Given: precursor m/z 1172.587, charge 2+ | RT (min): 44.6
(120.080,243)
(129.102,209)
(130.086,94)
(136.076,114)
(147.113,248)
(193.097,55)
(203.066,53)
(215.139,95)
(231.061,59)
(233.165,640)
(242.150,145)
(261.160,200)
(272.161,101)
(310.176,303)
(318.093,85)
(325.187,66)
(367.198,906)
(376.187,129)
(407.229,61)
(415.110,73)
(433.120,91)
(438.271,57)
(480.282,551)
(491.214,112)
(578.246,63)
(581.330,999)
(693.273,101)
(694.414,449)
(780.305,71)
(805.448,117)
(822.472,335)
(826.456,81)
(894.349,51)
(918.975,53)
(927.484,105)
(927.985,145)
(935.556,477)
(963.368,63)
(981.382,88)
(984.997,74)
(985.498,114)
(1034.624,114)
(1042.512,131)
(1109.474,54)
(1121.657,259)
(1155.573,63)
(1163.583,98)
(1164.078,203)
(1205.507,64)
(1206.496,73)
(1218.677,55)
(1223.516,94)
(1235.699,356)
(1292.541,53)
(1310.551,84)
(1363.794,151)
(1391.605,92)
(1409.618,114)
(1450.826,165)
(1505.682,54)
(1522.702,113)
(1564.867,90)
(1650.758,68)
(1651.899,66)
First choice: FIDDSDSNSKNSVLQITLGYK
Probability correct: 0.99
Modifications: none | Formula: C102H162N26O37 | Explained intensity: 96% | Bonds covered: 19 of 20 | Neutral mass: 2343.159 Da
Annotated peaks: y5 (581.330); y3 (367.198); a2 (233.165); y4 (480.282); y8 (935.556); y6 (694.414); y11 (1235.699); y7 (822.472); y2 (310.176); y10 (1121.657); y1 (147.113); F immonium (120.080); y1-H2O (129.102); parent-NH3(2+) (1164.078); b2 (261.160); y13 (1450.826); y12 (1363.794); internal-LQ (242.150); y17(2+) isotope (927.985); y19(2+) (1042.512); b3 (376.187); y7-NH3 (805.448); y9 (1034.624); Y immonium (136.076); y18(2+) isotope (985.498); b13 (1409.618); b14 (1522.702); b4 (491.214); y17(2+) (927.484); internal-TLG (272.161); b6 (693.273); parent-H2O(2+) (1163.583); internal-IT (215.139); b11 (1223.516); y1-NH3 (130.086); b13-H2O (1391.605); internal-DDSD (433.120); y14 (1564.867); b9 (981.382); internal-DDS (318.093); b12 (1310.551); y15(2+) (826.456); y18(2+) (984.997); b11-NH3 (1206.496); b7 (780.305); b15 (1650.758); y15 (1651.899); b11-H2O (1205.507); b5 (578.246); b9-H2O (963.368); internal-DD (231.061); y11-NH3 (1218.677); b10 (1109.474); b14-NH3 (1505.682); internal-DS (203.066); y17-NH3(2+) (918.975); b12-H2O (1292.541); b8 (894.349)

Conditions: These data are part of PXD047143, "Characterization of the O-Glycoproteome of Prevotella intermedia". organism=Prevotella intermedia ATCC 25611 = DSM 20706. Recorded for this sample: strain: ATCC 25611. The sample was digested using trypsin. The measurements were made on Orbitrap Fusion Lumos.